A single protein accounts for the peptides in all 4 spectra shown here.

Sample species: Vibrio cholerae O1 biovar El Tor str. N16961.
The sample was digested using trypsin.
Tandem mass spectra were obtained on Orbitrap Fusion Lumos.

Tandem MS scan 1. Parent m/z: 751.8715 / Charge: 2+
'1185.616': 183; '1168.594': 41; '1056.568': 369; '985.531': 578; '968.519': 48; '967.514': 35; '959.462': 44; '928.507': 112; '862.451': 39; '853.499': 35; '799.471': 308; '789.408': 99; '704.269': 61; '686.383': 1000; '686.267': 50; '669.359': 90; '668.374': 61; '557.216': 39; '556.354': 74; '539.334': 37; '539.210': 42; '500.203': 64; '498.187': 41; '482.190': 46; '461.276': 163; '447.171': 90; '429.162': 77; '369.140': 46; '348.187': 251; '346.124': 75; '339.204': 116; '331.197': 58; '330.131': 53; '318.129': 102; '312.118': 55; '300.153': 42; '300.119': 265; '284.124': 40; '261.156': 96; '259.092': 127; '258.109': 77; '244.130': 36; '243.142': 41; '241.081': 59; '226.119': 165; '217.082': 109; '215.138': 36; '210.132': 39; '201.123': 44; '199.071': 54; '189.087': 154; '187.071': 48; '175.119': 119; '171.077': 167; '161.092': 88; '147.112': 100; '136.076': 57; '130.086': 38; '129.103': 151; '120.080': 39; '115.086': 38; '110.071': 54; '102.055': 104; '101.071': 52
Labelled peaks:
- y1 +K, 147.112
- y2 +N, 261.156
- y3 +S, 348.187
- y4 +L, 461.276
- y6 +PQ, 686.383
- y7 +L, 799.471
- y8 +E, 928.507
- y9 +G, 985.531
- y10 +A, 1056.568
- y11 +E, 1185.616
- b2 +TS, 189.087
- b3 +E, 318.129
- b4 +E, 447.171
- b7 +AGE, 704.269
- y1-H2O, 129.103
- y1-NH3, 130.086
- y2-NH3, 244.130
- y6-H2O, 668.374
- y6-NH3, 669.359
- y9-H2O, 967.514
- y11-NH3, 1168.594
- b2-H2O, 171.077
- b3-H2O, 300.119
- b4-H2O, 429.162
- b5-H2O, 500.203
- b6-H2O, 557.216
- b7-H2O, 686.267
- a2, 161.092
- int GE, 187.071
- int SE-H2O, 199.071
- int LS, 201.123
- int SE, 217.082
- int PQ, 226.119
- int EE-H2O, 241.081
- int EAG, 258.109
- int EE, 259.092
- int GEL, 300.153
- int EEA-H2O, 312.118
- int EEA, 330.131
- int LPQ, 339.204
- int SEE, 346.124
- imm Q, 101.071
- imm E, 102.055
Peptide: TSEEAGELPQLSNK - confident, 99%

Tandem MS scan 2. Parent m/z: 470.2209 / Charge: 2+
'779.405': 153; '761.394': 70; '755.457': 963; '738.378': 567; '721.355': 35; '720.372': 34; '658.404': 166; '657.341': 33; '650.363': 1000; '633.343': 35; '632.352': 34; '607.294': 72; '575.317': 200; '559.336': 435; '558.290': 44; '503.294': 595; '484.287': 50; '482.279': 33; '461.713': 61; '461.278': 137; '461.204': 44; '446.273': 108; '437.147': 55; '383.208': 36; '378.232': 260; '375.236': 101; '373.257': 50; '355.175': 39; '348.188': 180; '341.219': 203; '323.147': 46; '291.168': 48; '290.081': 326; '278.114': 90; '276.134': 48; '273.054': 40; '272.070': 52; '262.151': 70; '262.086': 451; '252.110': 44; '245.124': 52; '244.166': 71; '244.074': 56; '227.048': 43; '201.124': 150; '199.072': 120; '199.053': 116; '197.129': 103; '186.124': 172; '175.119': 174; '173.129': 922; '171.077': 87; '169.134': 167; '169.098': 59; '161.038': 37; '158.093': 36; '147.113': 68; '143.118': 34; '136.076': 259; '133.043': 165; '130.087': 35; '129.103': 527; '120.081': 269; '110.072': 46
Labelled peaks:
- y1 +R, 175.119
- y2 +S, 262.151
- y3 +L, 375.236
- y4 +A, 446.273
- y5 +G, 503.294
- y6 +F, 650.363
- y7 +E, 779.405
- b2 +C[Carbamidomethyl]E, 290.081
- b3 +F, 437.147
- y1-NH3, 158.093
- y2-NH3, 245.124
- y6-H2O, 632.352
- y7-H2O, 761.394
- b2-H2O, 272.070
- a1, 133.043
- a2, 262.086
- parent-NH3²⁺, 461.713
- int FGA, 276.134
- imm F, 120.081
Peptide: C[Carbamidomethyl]EFGALSR - confident, 99%
Probable co-eluting peptide: NHALNGFNAMPPK (3+), giving y1 147.113, y2 244.166, b2 252.110, b3 323.147, y3 341.219, b6 607.294, y6 657.341

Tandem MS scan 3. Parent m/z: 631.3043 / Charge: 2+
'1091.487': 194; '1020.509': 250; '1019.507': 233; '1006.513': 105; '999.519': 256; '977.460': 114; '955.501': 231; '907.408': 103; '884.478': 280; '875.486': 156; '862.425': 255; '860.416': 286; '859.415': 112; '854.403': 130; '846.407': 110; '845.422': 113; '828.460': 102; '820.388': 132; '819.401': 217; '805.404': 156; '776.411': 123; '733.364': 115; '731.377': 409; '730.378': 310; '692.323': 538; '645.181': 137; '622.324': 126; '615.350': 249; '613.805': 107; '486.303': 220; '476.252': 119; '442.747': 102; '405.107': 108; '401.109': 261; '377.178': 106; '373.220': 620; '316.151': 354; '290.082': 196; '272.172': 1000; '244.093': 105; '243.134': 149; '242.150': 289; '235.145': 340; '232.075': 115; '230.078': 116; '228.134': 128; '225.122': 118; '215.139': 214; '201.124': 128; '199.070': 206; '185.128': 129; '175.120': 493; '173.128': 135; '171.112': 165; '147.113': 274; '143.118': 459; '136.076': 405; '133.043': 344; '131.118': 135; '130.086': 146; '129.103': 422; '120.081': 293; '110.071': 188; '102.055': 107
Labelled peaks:
- y1 +R, 175.120
- y3 +SD, 377.178
- y4 +V, 476.252
- y6 +SE, 692.323
- y7 +L, 805.404
- y8 +G, 862.425
- y9 +D, 977.460
- y10 +N, 1091.487
- b2 +GI, 171.112
- a2, 143.118
- imm E, 102.055
Peptide: GINDGLSEVSDR - confident, 99%

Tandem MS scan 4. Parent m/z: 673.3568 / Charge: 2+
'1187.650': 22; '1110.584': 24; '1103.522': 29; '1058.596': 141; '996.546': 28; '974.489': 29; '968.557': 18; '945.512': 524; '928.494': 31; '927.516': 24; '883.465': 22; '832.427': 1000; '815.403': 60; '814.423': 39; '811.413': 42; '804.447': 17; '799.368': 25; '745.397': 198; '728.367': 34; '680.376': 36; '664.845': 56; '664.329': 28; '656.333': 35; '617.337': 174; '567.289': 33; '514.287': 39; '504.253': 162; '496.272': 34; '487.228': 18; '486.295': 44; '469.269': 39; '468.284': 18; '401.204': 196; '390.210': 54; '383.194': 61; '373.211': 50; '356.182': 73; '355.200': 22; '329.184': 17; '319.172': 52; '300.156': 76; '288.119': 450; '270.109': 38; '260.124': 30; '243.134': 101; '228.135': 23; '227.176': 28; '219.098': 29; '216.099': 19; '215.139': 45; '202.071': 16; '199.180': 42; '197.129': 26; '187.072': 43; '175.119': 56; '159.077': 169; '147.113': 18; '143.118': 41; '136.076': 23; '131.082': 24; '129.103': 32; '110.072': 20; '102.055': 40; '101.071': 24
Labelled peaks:
- y1 +R, 175.119
- y3 +GS, 319.172
- y4 +A, 390.210
- y5 +N, 504.253
- y6 +I, 617.337
- y7 +Q, 745.397
- y8 +S, 832.427
- y9 +L, 945.512
- y10 +L, 1058.596
- y11 +E, 1187.650
- b2 +TG, 159.077
- b3 +E, 288.119
- b4 +L, 401.204
- b5 +L, 514.287
- y5-NH3, 487.228
- y7-NH3, 728.367
- y8-H2O, 814.423
- y8-NH3, 815.403
- y9-NH3, 928.494
- b3-H2O, 270.109
- b4-H2O, 383.194
- b5-H2O, 496.272
- a2, 131.082
- a3, 260.124
- a4, 373.211
- a5, 486.295
- parent-NH3²⁺, 664.845
- int GE, 187.072
- int LL-CO, 199.180
- int EL-CO, 215.139
- int SQ, 216.099
- int LL, 227.176
- int IN, 228.135
- int EL, 243.134
- int GEL, 300.156
- int LSQ, 329.184
- imm Q, 101.071
- imm E, 102.055
Peptide: TGELLSQINAGSR - confident, 99%

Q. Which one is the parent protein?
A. Methyl-accepting chemotaxis protein (VC_A1034, Q9KKR7).

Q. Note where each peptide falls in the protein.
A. GINDGLSEVSDR (40-51), TSEEAGELPQLSNK (78-91), CEFGALSR (368-375), TGELLSQINAGSR (384-396).

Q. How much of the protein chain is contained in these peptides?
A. 47 of 666 residues; coverage 7%.